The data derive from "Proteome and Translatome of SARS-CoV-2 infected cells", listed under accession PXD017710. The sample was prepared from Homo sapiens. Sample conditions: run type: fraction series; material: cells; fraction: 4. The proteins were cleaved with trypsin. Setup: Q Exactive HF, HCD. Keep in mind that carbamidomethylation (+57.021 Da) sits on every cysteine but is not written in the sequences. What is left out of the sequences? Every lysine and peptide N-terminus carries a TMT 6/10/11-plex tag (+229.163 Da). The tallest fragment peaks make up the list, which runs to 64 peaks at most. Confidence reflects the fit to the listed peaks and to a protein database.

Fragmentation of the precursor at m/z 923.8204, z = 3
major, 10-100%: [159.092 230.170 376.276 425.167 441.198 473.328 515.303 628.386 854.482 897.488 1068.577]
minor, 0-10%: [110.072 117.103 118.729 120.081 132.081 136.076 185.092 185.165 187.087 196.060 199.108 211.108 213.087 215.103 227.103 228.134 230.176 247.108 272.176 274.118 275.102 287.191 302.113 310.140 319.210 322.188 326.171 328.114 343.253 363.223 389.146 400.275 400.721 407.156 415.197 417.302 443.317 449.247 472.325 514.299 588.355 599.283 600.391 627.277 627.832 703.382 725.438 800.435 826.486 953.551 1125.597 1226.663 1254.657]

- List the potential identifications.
  GLDIPEVDWIVQYDPPDDPK
Match probability: 0.99
Alternatives: -

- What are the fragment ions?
  y2 (473.328), b3 (515.303), immonium W (159.092), b8 (1068.577), b4 (628.386), intact tag (230.170), y6 (897.488), b6 (854.482), int PEVD (441.198), y1 (376.276), int DPPD (425.167), y6 2+ (449.247), int PE (227.103), y3 (588.355), y5 (800.435), int PDD (328.114), immonium Y (136.076), b7 (953.551), b9 (1254.657), int DW (302.113), int VQ (228.134), int DP (213.087), y5 2+ (400.721), int DW-CO (274.118), y4 (703.382), int DP-CO (185.092), b2 (400.275), int DIP (326.171), a6 (826.486), a4 (600.391), b1 (287.191), int DPP (310.140), int PE-CO (199.108), b5 (725.438), a9 (1226.663), int QYD (407.156), int PEVDW (627.277), int DWI (415.197), int VD (215.103)

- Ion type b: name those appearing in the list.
  b1, b2, b3, b4, b5, b6, b7, b8 and b9.

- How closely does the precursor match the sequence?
  The calculated m/z equals 923.8178; accordingly, the error equals +2.9 ppm.